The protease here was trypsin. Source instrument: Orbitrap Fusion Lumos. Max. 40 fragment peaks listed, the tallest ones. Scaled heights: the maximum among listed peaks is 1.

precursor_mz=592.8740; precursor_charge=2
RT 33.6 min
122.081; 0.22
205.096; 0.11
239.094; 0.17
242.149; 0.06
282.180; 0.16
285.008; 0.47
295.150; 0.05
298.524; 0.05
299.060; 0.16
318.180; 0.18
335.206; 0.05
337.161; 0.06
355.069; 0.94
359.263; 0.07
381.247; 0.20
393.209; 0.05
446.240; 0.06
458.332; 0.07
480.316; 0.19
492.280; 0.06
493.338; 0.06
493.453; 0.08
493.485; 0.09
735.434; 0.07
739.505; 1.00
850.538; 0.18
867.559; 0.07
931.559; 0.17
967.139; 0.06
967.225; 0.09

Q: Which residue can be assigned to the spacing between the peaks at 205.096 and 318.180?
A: The residue matching the gap of 113.084 is leucine or isoleucine (L/I), residue mass 113.084.

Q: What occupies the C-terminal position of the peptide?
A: Lysine, symbol K.

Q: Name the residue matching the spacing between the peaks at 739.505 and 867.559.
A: Here the gap is 128.054, a match for glutamine (Q) with its residue mass of 128.059.

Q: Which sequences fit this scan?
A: FGLQPAIVVLK
Assignment confidence: 99%

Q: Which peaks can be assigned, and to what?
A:
205.096: b2
282.180: int PAI
318.180: b3
359.263: y3
381.247: int PAIV
446.240: b4
458.332: y4
480.316: int PAIVV
739.505: y7
850.538: y8-NH3
867.559: y8

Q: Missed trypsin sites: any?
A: No site was missed.

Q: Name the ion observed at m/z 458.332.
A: m/z 458.332, ion y4, the last 4 residues (VVLK), charge 1+.

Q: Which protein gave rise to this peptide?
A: T-complex protein 1 subunit eta (SS50377_11183, V6LVA0), residues 6 to 16.